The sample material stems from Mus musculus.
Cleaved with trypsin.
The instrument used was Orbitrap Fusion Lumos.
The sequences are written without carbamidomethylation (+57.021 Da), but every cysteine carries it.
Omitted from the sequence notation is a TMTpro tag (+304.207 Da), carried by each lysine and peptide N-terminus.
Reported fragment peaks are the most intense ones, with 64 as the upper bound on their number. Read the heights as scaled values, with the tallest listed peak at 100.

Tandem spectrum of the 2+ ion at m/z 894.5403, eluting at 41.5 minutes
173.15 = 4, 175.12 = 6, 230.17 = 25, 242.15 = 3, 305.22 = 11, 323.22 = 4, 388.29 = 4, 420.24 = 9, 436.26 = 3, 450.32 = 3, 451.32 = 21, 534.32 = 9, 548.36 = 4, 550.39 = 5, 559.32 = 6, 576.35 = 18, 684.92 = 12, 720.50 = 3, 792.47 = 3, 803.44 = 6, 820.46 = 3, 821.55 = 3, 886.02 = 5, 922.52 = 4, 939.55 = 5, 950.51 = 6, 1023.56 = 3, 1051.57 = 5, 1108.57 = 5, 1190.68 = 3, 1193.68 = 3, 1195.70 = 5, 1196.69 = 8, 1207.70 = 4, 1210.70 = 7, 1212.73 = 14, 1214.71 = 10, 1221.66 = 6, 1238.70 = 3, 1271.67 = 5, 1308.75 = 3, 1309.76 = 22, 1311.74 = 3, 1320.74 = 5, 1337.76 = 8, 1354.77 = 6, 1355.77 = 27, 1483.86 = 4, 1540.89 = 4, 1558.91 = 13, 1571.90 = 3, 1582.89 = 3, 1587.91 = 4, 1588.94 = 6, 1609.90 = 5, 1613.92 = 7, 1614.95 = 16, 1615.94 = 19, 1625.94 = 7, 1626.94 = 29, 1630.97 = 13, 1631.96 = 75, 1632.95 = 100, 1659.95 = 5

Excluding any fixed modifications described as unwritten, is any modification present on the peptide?
None to report.

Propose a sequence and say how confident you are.
DRPFFTGLVK
P(correct): 99%

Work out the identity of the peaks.
ion	m/z
y1	451.32
y2	550.39
y4	720.50
y5	821.55
y8	1212.73
y9^2	684.92
b1	420.24
b2	576.35
b4	820.46
b8	1238.70
b9	1337.76
y8-NH3	1195.70
b2-NH3	559.32
b4-NH3	803.44
b5-NH3	950.51
b6-NH3	1051.57
b7-NH3	1108.57
b8-NH3	1221.66
b9-NH3	1320.74
a2	548.36
a4	792.47
a8	1210.70
a9	1309.76
precursor-NH3^2	886.02
intact tag	305.22

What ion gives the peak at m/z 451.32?
m/z 451.32: y1, the last residue (K), charge 1+.

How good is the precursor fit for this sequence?
Computed m/z 894.5368, giving +3.9 ppm error.

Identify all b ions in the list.
b1, b2, b4, b8 and b9.

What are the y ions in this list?
y1, y2, y4, y5, y8 and y9.